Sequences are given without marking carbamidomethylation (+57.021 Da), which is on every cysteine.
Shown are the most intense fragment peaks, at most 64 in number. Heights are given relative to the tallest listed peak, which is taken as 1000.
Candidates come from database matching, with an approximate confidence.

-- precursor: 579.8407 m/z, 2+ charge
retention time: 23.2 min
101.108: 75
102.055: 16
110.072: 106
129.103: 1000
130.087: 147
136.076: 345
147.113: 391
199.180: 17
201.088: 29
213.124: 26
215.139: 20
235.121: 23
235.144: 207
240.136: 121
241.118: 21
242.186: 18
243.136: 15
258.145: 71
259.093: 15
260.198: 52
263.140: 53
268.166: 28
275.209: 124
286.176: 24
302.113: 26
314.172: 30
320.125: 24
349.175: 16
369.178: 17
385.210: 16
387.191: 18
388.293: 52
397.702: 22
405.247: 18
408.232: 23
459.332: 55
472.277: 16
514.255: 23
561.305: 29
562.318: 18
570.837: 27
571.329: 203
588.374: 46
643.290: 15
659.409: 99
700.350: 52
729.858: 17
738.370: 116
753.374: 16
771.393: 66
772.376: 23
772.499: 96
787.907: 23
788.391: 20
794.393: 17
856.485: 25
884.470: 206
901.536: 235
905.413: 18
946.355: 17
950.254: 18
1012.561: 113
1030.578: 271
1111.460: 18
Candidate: KEELAEALKK
P(correct): 0.99
Molecular formula: C51H91N13O17 | Explained intensity: 73% | From protein: DNA replication licensing factor MCM4 (MCM4, P33991) | Protein's organism: Homo sapiens | Neutral mass: 1157.667 Da
Peak assignments: 129.103 y1-H2O, 147.113 y1, 1030.578 y9, 901.536 y8, 884.470 b8, 571.329 precursor-NH3^2+, 130.087 y1-NH3, 275.209 y2, 240.136 b2-H2O, 1012.561 b9, 659.409 y6, 772.499 y7, 101.108 a1, 258.145 b2, 771.393 b7, 459.332 y4, 388.293 y3, 700.350 b6, 588.374 y5, 314.172 ELA internal, 201.088 AE internal, 570.837 precursor-H2O^2+, 856.485 a8, 286.176 y5-NH3^2+, 241.118 b2-NH3, 215.139 EL-CO internal, 387.191 b3, 242.186 LK internal, 369.178 b3-H2O, 753.374 b7-H2O, 385.210 LAEA internal, 102.055 immonium E, 243.136 EL internal, 259.093 EE internal

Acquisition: The sample was obtained from Homo sapiens. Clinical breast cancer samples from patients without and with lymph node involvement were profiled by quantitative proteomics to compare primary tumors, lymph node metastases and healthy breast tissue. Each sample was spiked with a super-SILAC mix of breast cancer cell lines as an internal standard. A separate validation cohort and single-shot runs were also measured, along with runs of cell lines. Recorded for this sample: strain: MCF7; material: cell line. Peptides were produced with trypsin as the protease. How were the ions fragmented? By HCD.